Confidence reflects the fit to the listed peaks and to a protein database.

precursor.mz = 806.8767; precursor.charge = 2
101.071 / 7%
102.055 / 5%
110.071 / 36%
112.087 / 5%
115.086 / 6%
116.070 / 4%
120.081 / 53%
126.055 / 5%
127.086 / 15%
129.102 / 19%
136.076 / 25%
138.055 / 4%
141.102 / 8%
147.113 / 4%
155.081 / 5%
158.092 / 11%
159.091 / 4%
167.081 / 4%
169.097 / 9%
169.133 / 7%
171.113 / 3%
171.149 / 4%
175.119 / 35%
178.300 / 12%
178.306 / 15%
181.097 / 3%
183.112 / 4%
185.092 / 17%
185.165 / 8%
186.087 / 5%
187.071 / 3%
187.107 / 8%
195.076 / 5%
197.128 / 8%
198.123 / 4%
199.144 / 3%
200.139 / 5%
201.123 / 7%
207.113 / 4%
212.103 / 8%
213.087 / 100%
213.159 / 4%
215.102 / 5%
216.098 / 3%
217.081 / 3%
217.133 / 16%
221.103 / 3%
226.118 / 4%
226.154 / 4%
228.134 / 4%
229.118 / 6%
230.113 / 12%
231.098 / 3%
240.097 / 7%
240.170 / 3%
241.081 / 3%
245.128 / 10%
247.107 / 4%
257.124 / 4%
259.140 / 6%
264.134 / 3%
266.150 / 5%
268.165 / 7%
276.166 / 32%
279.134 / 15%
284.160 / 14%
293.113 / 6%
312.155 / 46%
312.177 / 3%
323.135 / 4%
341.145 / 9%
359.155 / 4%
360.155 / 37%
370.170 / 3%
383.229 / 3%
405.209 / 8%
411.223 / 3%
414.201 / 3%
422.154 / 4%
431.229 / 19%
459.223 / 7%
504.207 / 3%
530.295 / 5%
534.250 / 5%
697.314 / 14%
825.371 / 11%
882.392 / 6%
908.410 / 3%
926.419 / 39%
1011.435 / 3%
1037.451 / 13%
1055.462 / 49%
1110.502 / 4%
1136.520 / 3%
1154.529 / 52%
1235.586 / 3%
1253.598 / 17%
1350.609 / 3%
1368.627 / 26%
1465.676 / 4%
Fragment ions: y1 = 175.119, y2 = 276.166, y3 = 405.209, y4 = 534.250, y5 = 697.314, y6 = 825.371, y7 = 926.419, y8 = 1055.462, y9 = 1154.529, y10 = 1253.598, y11 = 1368.627, y12 = 1465.676, b2 = 245.128, b3 = 360.155, b4 = 459.223, y1-NH3 = 158.092, y2-NH3 = 259.140, y7-H2O = 908.410, y8-H2O = 1037.451, y9-H2O = 1136.520, y10-H2O = 1235.586, y11-H2O = 1350.609, a2 = 217.133, a4 = 431.229, VV-CO internal = 171.149, PD-CO internal = 185.092, DV-CO internal = 187.107, VV internal = 199.144, VE-CO internal = 201.123, TQ-H2O internal = 212.103, PD internal = 213.087, DV internal = 215.102, VE internal = 229.118, TQ internal = 230.113, ET internal = 231.098, YE internal = 293.113, PDV internal = 312.155, ETQ-H2O internal = 341.145, ETQ internal = 359.155, PDVV internal = 411.223, YEE internal = 422.154, immonium Q = 101.071, immonium E = 102.055, immonium R-NH3 = 112.087, immonium F = 120.081, immonium Y = 136.076
Possible identities:
  FPDVVETQYEETR (confidence 99%)
Mods: none; Calculated monoisotopic mass: 1611.7417 Da; Error: -1.7 ppm; Explained intensity: 69%; Bonds covered: 12 of 12; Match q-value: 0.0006; Protein match: Methionine adenosyltransferase 2 subunit beta (O3P69_007753, A0AAW0UXE7); Protein positions: 139-151

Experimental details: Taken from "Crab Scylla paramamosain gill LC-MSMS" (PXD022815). Sample: Scylla paramamosain. Digestion of the proteins employed trypsin. How were the spectra acquired? On Orbitrap Fusion Lumos, using HCD.